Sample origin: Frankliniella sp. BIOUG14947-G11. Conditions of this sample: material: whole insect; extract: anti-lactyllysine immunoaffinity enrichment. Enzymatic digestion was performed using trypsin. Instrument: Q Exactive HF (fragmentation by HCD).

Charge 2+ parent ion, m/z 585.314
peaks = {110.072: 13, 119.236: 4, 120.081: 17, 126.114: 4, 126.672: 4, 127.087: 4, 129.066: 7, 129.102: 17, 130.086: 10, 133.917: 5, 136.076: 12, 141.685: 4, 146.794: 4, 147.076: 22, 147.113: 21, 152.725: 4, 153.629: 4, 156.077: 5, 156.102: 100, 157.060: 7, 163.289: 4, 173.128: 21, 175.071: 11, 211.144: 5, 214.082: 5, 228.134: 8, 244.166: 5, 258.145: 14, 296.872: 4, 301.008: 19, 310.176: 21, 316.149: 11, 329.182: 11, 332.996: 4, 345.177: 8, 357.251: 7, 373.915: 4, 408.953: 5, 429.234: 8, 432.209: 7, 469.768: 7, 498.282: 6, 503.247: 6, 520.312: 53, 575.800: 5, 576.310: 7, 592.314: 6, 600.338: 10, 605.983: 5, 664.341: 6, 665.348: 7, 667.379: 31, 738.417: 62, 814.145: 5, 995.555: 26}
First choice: SSGK[Lactyl]AFPLYK
How sure: 90%
Close rivals: none in contention
Calculated monoisotopic mass: 1168.6128 Da | Share of listed intensity explained: 55% | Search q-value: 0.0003 | Protein: NADH dehydrogenase [ubiquinone] 1 alpha subcomplex subunit 9, mitochondrial (LOC113207666, A0A6J1SNG7) | Location: 236-245 | Neutral mass: 1168.613 Da
Identified fragments:
- 738.42: y6
- 520.31: y4
- 667.38: y5
- 995.56: y8
- 147.08: a2
- 310.18: y2
- 147.11: y1
- 129.10: y1-H2O
- 120.08: Imm-F
- 258.15: internal GK[Lactyl]
- 136.08: Imm-Y
- 329.18: internal GK[Lactyl]A
- 175.07: b2
- 130.09: y1-NH3
- 345.18: internal SGK[Lactyl]
- 469.77: y7^2+
- 432.21: b4
- 157.06: b2-H2O
- 576.31: precursor-H2O^2+
- 503.25: b5
- 498.28: y8^2+
- 211.14: internal PL
- 214.08: b3-H2O